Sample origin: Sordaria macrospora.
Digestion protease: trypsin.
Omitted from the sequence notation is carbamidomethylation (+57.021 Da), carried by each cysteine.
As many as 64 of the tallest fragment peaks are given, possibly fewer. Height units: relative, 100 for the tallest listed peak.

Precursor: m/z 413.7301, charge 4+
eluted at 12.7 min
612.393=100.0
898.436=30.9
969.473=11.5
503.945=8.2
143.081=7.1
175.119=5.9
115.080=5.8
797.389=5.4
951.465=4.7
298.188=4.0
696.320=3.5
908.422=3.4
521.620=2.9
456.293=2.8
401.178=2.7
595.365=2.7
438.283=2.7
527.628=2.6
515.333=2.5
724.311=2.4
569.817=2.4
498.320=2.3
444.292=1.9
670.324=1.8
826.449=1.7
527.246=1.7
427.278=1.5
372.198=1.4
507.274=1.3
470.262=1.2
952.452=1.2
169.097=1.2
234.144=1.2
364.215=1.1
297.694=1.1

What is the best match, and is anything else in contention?
AATNRPNSIDPALRR
Certainty: 0.99
Other possibilities: n/a

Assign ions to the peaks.
- y1, 175.119
- y4, 515.333
- y5, 612.393
- y6(2+), 364.215
- y10(2+), 569.817
- y12(3+), 470.262
- y13(3+), 503.945
- y14(3+), 527.628
- b2, 143.081
- y3-NH3, 427.278
- y4-NH3, 498.320
- y5-NH3, 595.365
- y5-NH3(2+), 298.188
- precursor(2+), 826.449
- internal PA, 169.097
- internal TNR, 372.198
- internal PALR, 438.283
- internal PNSID, 527.246

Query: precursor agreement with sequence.
The computed m/z is 413.7301; the error is therefore -0.1 ppm.

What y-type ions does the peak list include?
y1, y4, y5, y6, y10, y12, y13 and y14.

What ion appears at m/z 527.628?
m/z 527.628 is identified as y14(3+), representing the last 14 residues (ATNRPNSIDPALRR), charge 3+.

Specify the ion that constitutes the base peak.
The ion y5 gives the peak at m/z 612.393; it corresponds to the last 5 residues (PALRR), charge 1+.